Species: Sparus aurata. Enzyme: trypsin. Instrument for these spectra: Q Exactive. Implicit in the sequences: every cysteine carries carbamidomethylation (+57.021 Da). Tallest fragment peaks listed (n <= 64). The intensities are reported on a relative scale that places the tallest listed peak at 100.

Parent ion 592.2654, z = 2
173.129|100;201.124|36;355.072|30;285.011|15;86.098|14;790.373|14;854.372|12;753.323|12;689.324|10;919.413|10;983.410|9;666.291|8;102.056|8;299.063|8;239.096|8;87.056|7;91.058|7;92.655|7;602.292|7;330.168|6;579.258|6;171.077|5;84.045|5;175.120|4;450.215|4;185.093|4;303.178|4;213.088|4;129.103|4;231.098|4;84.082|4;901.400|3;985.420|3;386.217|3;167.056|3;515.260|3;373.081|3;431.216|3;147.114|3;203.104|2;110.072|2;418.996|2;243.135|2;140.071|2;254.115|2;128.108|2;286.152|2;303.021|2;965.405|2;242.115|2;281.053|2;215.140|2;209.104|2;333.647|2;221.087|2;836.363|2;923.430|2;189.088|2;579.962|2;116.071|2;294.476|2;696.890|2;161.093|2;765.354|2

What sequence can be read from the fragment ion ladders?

Precursor m/z 592.2654 at 2+ works out to 1182.516 Da neutral mass.

y ions: C-terminus first, starting mass water plus a proton (19.018):
y1 175.120: +156.102 = R
y2 303.178: +128.058 = Q
y3 450.215: +147.037 = M(+15.99)
y4 579.258: +129.043 = E
y5 666.291: +87.033 = S
y6 753.323: +87.032 = S
y7 854.372: +101.049 = T
y8 983.410: +129.038 = E
Interval from the last y ion to the full peptide (MH+): 200.11 = perhaps L/I + S, or T + V (order unknown)

b series read N-terminus first; origin at a proton (1.007):
b2 201.124: +200.117 = perhaps L/I + S, or T + V (order unknown)
b3 330.168: +129.044 = E
b4 431.216: +101.048 = T

Partial sequence: {200.117}ETSSEM[+15.9949]QR.

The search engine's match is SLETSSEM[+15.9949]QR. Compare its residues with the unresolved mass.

The gap of 200.117 is SL, calculated 200.116.
The peptide's calculated mass is 1182.519 Da.

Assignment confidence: 0.99
Labelled peaks:
| m/z | ion |
|---|---|
| 84.045 | imm. E-H2O |
| 86.098 | imm. L/I |
| 102.056 | imm. E |
| 161.093 | internal TS-CO |
| 171.077 | internal TS-H2O |
| 173.129 | a2 |
| 175.120 | y1 |
| 189.088 | internal TS |
| 201.124 | b2 |
| 203.104 | internal ET-CO |
| 213.088 | internal ET-H2O |
| 215.140 | internal LE-CO |
| 231.098 | internal ET |
| 243.135 | internal LE |
| 286.152 | y2-NH3 |
| 303.178 | y2 |
| 330.168 | b3 |
| 333.647 | y5++ |
| 386.217 | y3-CH4SO |
| 431.216 | b4 |
| 450.215 | y3 |
| 515.260 | y4-CH4SO |
| 579.258 | y4 |
| 602.292 | y5-CH4SO |
| 666.291 | y5 |
| 689.324 | y6-CH4SO |
| 753.323 | y6 |
| 790.373 | y7-CH4SO |
| 836.363 | y7-H2O |
| 854.372 | y7 |
| 919.413 | y8-CH4SO |
| 965.405 | y8-H2O |
| 983.410 | y8 |